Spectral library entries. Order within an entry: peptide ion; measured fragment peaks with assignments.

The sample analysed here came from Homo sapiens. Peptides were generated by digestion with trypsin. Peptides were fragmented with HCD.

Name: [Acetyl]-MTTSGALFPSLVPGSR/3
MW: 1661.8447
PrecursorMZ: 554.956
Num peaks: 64
120.081 55 imm(F)
129.102 4
130.086 3
136.076 15
146.064 13 a(1)
147.112 4
157.097 9 int PS-CO
167.081 8 int PS-H2O
174.058 10 b(1)
175.106 3
175.119 10 y(1)
185.092 13 int PS
208.616 12 y(4)^2
216.098 7 int SGA
233.165 7
242.150 7 int GAL
249.161 3
257.095 10 b(2)-H2O
275.106 4 b(2)
280.166 7 int PSL-H2O
284.008 3
294.181 3
298.175 10 int PSL
330.149 3
340.132 4
358.143 14 b(3)-H2O
369.249 4
382.169 3
397.241 7
399.199 14 y(4)-NH3
406.735 28 y(8)^2
416.225 100 y(4)
427.169 3
445.174 7 b(4)-H2O
476.249 4
479.257 2
480.266 2 y(9)^2
484.182 2
495.257 3
502.197 23 b(5)-H2O
513.267 3
515.294 26 y(5)
520.204 3 b(5)
531.278 7
573.237 17 b(6)-H2O
591.244 11 b(6)
628.378 19 y(6)
642.325 6
648.728 2
660.329 3
678.347 2
686.319 10 b(7)-H2O
686.432 2
704.327 2 b(7)
715.409 33 y(7)
725.394 7
794.451 17 y(8)-H2O
795.444 9 y(8)-NH3
812.461 91 y(8)
851.344 7
959.535 13 y(9)
960.526 7
1072.617 3 y(10)
1123.706 2
Confidence: secure

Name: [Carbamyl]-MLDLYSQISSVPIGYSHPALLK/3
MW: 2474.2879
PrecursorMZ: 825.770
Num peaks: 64
101.071 3 imm(Q)
129.102 3 y(1)-H2O
136.076 6 imm(Y)
147.058 4 a(1)
147.113 4 y(1)
183.149 11 int PI-CO
211.144 5 int PI
216.098 6 int SQ
256.129 2
260.142 29 a(2)
260.197 3 y(2)
268.166 3 int PIG
270.144 2
288.137 9 b(2)
329.181 3 int SQI
374.670 2
379.161 2 int YSQ
383.675 2
403.164 25 b(3)
438.699 6
447.704 4
488.253 5 a(4)
493.276 4 y(9)^2
504.246 7
516.248 11 b(4)
531.271 4
538.756 4
541.370 14 y(5)
547.763 3
549.819 2 y(10)^2
559.266 2
566.229 3
573.268 3
573.335 2
582.273 3
584.303 3
598.344 38 y(11)^2
644.371 2
647.879 3 y(12)^2
651.315 4 a(5)
655.319 5 int PIGYSH
678.428 4 y(6)
679.311 12 b(5)
720.356 3
747.367 2
765.461 6 y(7)
766.343 5 b(6)
876.393 9 b(7)-H2O
894.404 23 b(7)
928.526 4 y(8)
936.493 5
945.515 9
985.545 24 y(9)
1007.486 9 b(8)
1049.579 7
1092.549 9
1098.630 8 y(10)
1145.529 5
1163.539 5 b(10)-H2O
1177.675 3 y(11)-H2O
1195.681 100 y(11)
1294.753 3 y(12)
1381.782 3 y(13)
1468.813 8 y(14)
Confidence: secure

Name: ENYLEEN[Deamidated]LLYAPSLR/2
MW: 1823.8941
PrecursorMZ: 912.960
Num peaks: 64
115.087 2
120.081 4
129.103 4
130.066 3
136.067 3
136.077 45 imm(Y)
147.114 2
158.093 7 y(1)-NH3
159.092 4
175.120 29 y(1)
181.062 6
185.093 3 int PS
199.072 3
208.074 2
209.057 2
215.140 2 int LE-CO
226.084 22 b(2)-H2O
228.172 2
241.083 8
243.135 10 int LE
244.094 26 b(2)
249.161 3 int YL-CO
250.121 2 int NY-CO
262.141 3
271.178 3 y(2)-NH3
277.155 3 int YL
278.116 3 int NY
280.168 6
288.205 7 y(2)
305.162 3
312.159 2
313.026 2
324.361 2
344.126 9
361.153 14
375.232 3
389.147 30 b(3)-H2O
391.199 2 int NYL
407.158 15 b(3)
407.269 2
412.259 3
435.275 11
454.279 3 y(4)-H2O
455.263 17 y(4)-NH3
457.214 7
469.194 2
472.290 100 y(4)
472.359 3
474.238 3
487.207 2 int LEEN[Deamidated]
502.234 8 b(4)-H2O
503.230 2
526.303 3 y(5)-NH3
543.329 81 y(5)
631.278 7 b(5)-H2O
706.392 87 y(6)
819.477 37 y(7)
932.560 25 y(8)
1047.583 16 y(9)
1077.474 3
1176.629 9 y(10)
1177.635 10 y(10) iso1
1305.680 11 y(11)
1418.765 3 y(12)
Confidence: secure

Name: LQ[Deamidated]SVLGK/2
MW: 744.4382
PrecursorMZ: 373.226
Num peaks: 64
110.072 1
129.093 1
129.103 25 y(1)-H2O
130.087 11 y(1)-NH3
136.076 5
141.102 1
147.113 22 y(1)
152.107 3
159.113 18
169.098 1
170.118 3
171.113 1 int LG
185.165 1
186.124 17 y(2)-H2O
187.108 26 y(2)-NH3
187.144 15
189.087 1 int Q[Deamidated]S-CO
189.125 1
197.129 9
199.071 7 int Q[Deamidated]S-H2O
202.107 1
204.135 85 y(2)
215.139 100 a(2)
217.082 4 int Q[Deamidated]S
237.135 2
242.150 1
243.134 32 b(2)
252.134 3
255.172 2
270.145 3
280.129 4
282.181 3
287.007 3
298.140 17 int Q[Deamidated]SV-H2O
298.174 1
299.209 3 y(3)-H2O
300.192 4 y(3)-NH3
305.182 1
312.156 5 b(3)-H2O
313.155 1
316.151 15 int Q[Deamidated]SV
317.219 91 y(3)
330.166 4 b(3)
339.201 1
355.069 1
357.068 4
357.213 3 int SVLG
366.197 4
367.196 2
383.228 2
401.240 3 a(4)
404.249 4
411.223 4 b(4)-H2O
416.286 12 y(4)
429.234 1 b(4)
468.245 1
485.305 2 y(5)-H2O
503.319 98 y(5)
514.334 1
532.345 9
596.340 3
614.351 25 y(6)-H2O
632.362 58 y(6)
645.434 1
Confidence: secure

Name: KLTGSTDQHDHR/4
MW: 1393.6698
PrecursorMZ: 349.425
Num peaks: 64
101.072 7 imm(Q)
110.072 75 imm(H)
112.088 7 imm(R-NH3)
114.092 10
125.071 9
129.103 36
133.061 8
143.082 6
163.116 6 b(3)-H2O^2
171.077 5
175.119 45 y(1)
197.165 8
205.158 19
212.632 7
215.139 6 int LT
221.145 14
225.160 7 b(2)-NH3
226.894 6
242.187 11 b(2)
253.093 11 int HD
253.881 10
254.150 8
254.869 44
255.877 7
263.155 13
272.879 12
275.125 8
282.636 16 y(4)^2
294.167 5 y(2)-H2O
296.484 6
312.178 100 y(2)
320.474 5
325.224 6 b(3)-H2O
329.147 7
331.661 9
336.163 27
336.413 12
337.660 22 y(5)-H2O^2
338.151 34 y(5)-NH3^2
340.420 9
340.670 6
343.235 5 b(3)
346.665 8 y(5)^2
363.141 7
364.126 7
381.153 5 int DQH
395.173 6 y(6)-H2O^2
400.256 17 b(4)
404.178 47 y(6)^2
427.205 17 y(3)
445.278 5
445.698 11 y(7)-H2O^2
454.702 30 y(7)^2
469.277 8 b(5)-H2O
471.695 7
480.207 21
496.179 9 int DQHD
498.219 5 y(8)^2
508.720 7
526.730 6 y(9)^2
559.243 13
564.265 25 y(4)
597.227 9
807.350 8 y(6)
Confidence: secure